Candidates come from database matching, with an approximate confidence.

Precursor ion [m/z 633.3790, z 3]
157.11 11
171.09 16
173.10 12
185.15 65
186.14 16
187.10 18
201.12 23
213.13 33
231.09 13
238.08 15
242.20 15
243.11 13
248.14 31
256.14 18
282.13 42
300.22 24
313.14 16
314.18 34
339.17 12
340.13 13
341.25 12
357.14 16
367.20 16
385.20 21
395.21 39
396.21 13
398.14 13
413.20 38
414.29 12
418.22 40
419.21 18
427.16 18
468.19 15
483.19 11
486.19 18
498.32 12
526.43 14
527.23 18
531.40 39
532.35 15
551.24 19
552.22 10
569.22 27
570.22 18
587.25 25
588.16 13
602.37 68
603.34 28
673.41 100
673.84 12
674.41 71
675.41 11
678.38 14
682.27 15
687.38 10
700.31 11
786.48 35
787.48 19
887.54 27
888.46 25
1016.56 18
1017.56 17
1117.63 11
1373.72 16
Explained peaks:
248.14 y2 +TK
418.22 y4 +GL
531.40 y5 +L
602.37 y6 +A
673.41 y7 +A
786.48 y8 +I
887.54 y9 +T
1016.56 y10 +E
1117.63 y11 +T
687.38 y14^2+ +PSA
213.13 b2 +IV
300.22 b3 +S
413.20 b4 +L
526.43 b5 +I
231.09 y2-NH3
282.13 b3-H2O
395.21 b4-H2O
185.15 a2
498.32 a5
396.21 b4-H2O isotope
414.29 b4 isotope
532.35 y5 isotope
603.34 y6 isotope
787.48 y8 isotope
Potential peptides:
* IVSLIPSATETIAALGLTK | confident, 99%
Modified residues: none | Elemental formula: C86H152N20O27 | Calculated mass: 1897.1136 Da | Mass error: +0.8 ppm | Share of listed intensity explained: 51% | Backbone bonds with an ion: 13 of 18 | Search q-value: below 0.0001 | Protein match: Periplasmic binding protein (Tery_3943, Q10XQ2) | Residues: 9-27 | Taxon: Trichodesmium erythraeum | Observed mass: 1897.115 Da | Residues whose order the peaks leave open: I1-V2, P6-A8, G16-L17, T18-K19

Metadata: Sample from Trichodesmium erythraeum IMS101. Proteolysis: trypsin. Instrument | Orbitrap Fusion. Fragment m/z values are accurate only to about 0.5.